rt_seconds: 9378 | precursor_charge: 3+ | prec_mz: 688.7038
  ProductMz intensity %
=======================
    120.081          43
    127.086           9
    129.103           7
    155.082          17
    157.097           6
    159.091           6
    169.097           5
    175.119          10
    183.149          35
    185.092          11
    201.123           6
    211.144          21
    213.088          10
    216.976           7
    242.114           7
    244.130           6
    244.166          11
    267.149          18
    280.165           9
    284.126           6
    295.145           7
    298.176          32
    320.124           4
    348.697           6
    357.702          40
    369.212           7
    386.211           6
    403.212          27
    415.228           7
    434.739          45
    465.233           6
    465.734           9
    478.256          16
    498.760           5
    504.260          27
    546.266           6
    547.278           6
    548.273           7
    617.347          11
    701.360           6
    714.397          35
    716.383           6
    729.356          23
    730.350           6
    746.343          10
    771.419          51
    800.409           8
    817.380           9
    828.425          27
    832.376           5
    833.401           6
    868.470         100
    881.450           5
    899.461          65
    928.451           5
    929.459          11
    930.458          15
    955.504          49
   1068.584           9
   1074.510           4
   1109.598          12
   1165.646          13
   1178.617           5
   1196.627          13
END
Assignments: 868.47 [y8] | 899.46 [b8] | 771.42 [y7] | 955.50 [y9] | 434.74 [y8^2] | 357.70 [y6^2] | 714.40 [y6] | 183.15 [internal PI-28] | 298.18 [internal PIS] | 828.43 [b7] | 504.26 [y4] | 403.21 [y3] | 729.36 [b6] | 211.14 [internal PI] | 155.08 [internal PG] | 478.26 [y9^2] | 1165.65 [y11] | 1196.63 [b11] | 1109.60 [b10] | 617.35 [y5] | 185.09 [internal SP] | 175.12 [y1] | 1068.58 [y10] | 280.17 [internal PIS-18] | 127.09 [internal PG-28] | 242.11 [internal SPG] | 369.21 [internal APIS] | 201.12 [internal IS] | 157.10 [internal SP-28] | 244.13 [b2] | 701.36 [a6] | 386.21 [y7^2] | 159.09 [W immonium] | 348.70 [y6-18^2] | 1178.62 [b11-18] | 881.45 [b8-18] | 498.76 [b9^2] | 169.10 [internal AP]
Ranking: {"KDEWGLVAPISPGPLTPMR": 0.99}
Modifications: none; Theoretical neutral mass: 2063.0874 Da; Bond coverage: 13 of 18; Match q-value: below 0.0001; Protein's organism: Homo sapiens; Order not shown by the fragments: K1-D2, E3-L6, P17-M18

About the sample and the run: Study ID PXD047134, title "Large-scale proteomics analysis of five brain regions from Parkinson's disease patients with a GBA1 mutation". The biological material was derived from Homo sapiens. Tissue lysed in 5% SDS, S-Trap digestion with trypsin, nanoUPLC C18 (T3 HSS) 150 min gradient, Q Exactive HFX, data-dependent acquisition Top20. Recorded for this sample: material: brain tissue; clinical group: idiopathic Parkinson's disease. The proteins had been digested by trypsin. The fragmentation method was HCD.